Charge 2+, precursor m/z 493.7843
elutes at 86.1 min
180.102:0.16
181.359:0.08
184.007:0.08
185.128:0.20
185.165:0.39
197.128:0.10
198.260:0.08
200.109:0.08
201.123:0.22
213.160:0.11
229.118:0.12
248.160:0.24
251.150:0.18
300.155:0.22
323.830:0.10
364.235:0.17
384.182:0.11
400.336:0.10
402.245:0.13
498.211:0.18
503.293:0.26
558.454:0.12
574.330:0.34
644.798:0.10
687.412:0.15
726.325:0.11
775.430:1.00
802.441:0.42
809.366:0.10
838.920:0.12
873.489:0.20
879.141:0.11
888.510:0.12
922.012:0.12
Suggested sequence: LADLATLNR
Estimated confidence: very strong, 99%
Other possibilities: nothing close
PTMs: none | Molecular formula: C42H75N13O14 | Error: -1.6 ppm | Matched intensity: 27% | Backbone bonds with an ion: 5 of 8 | Protein: Carboxyl-terminal protease (prc, Q8KDJ6) | Measured neutral mass: 985.554 Da | Residues the ladder does not order: L1-A2, L7-R9
Labelled peaks: 185.13 [b2]; 300.16 [b3]; 402.25 [y3]; 503.29 [y4]; 574.33 [y5]; 687.41 [y6]; 802.44 [y7]

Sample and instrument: Material from Chlorobaculum tepidum TLS was analysed. Experimental condition: material: whole cell lysate; time: 20 hours post incubation. For digestion, trypsin was used. The spectra were recorded with HCD fragmentation.